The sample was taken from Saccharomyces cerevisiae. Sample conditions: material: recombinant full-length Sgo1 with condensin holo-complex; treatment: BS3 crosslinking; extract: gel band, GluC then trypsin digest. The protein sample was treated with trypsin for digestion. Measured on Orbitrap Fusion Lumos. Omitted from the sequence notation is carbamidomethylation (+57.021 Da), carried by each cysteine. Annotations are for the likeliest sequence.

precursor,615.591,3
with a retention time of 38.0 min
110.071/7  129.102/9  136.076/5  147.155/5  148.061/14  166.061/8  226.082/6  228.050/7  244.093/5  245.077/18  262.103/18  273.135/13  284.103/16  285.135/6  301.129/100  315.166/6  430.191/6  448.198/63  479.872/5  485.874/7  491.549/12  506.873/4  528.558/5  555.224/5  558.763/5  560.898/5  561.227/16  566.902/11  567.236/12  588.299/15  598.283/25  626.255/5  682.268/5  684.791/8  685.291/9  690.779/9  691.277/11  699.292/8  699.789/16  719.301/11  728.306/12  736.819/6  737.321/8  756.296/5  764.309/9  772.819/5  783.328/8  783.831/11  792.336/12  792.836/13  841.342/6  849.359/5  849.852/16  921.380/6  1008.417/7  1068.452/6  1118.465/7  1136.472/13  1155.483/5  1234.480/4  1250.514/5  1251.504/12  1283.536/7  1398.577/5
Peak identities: {"110.07": "Imm-H", "136.08": "Imm-Y", "148.06": "y1", "244.09": "y2-H2O", "245.08": "y2-NH3", "262.10": "y2", "273.14": "a2", "285.14": "internal HF", "301.13": "b2", "430.19": "b3-H2O", "448.20": "b3", "684.79": "b12^2+", "685.29": "b12^2+ isotope", "690.78": "y13-NH3^2+", "691.28": "y13-NH3^2+ isotope", "699.29": "y13^2+", "728.31": "b13^2+", "764.31": "y14-NH3^2+", "772.82": "y14^2+", "783.33": "b14-H2O^2+", "783.83": "b14-NH3^2+", "792.34": "b14^2+", "792.84": "b14^2+ isotope", "841.34": "y15^2+", "849.36": "b15^2+"}
Peptide call: YHFPSSSHSHSNSQNE
Conf.: 99%
Other candidates: -
Mods: none
Chemical formula: C77H105N25O29
Theoretical neutral mass: 1843.7510 Da
Explained intensity: 54%
Backbone bonds with an ion: 7 of 15
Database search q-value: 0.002
Protein match: Serine/threonine-protein phosphatase PP-Z1 (PPZ1, P26570)
Residues: 87-102
Precursor neutral mass: 1843.751 Da
Order taken from the database: P4-N12